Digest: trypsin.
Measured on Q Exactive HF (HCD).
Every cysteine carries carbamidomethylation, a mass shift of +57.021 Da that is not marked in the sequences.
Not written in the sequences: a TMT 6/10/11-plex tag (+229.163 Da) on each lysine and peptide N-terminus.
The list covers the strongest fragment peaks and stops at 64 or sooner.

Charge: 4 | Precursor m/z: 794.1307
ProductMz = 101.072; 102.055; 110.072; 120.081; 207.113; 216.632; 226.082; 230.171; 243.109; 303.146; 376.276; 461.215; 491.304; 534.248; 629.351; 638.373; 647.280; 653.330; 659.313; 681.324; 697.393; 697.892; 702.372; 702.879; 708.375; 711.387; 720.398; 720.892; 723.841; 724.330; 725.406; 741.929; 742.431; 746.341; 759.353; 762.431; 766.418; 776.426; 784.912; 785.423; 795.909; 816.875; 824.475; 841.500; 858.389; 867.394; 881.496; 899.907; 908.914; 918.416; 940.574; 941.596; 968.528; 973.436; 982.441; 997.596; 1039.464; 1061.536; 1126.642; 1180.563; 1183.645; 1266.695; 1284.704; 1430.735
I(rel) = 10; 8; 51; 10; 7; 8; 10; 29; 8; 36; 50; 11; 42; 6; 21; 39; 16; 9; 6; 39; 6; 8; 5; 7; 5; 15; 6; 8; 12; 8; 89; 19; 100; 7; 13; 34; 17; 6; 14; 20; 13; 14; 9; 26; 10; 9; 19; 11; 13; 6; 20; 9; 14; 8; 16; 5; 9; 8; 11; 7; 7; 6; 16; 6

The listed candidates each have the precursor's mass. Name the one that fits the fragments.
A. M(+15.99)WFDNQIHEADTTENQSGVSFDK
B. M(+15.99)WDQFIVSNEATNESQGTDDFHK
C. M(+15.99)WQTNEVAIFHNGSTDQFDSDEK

A
Matched ions (b and y): 15 for A, 1 for B and 1 for C.

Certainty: high, 95%
Fragment annotation:
  376.276 y1
  491.304 y2
  638.373 y3
  725.406 y4
  824.475 y5
  881.496 y6
  968.528 y7
  1180.563 b7
  659.313 b8++
  723.841 b9++
  759.353 b10++
  816.875 b11++
  867.394 b12++
  982.441 b14++
  1039.464 b15++
  708.375 y4-NH3
  858.389 b12-H2O++
  908.914 b13-H2O++
  973.436 b14-H2O++
  243.109 int NQ
  101.072 Imm-Q
  102.055 Imm-E
  110.072 Imm-H
  120.081 Imm-F
  230.171 intact tag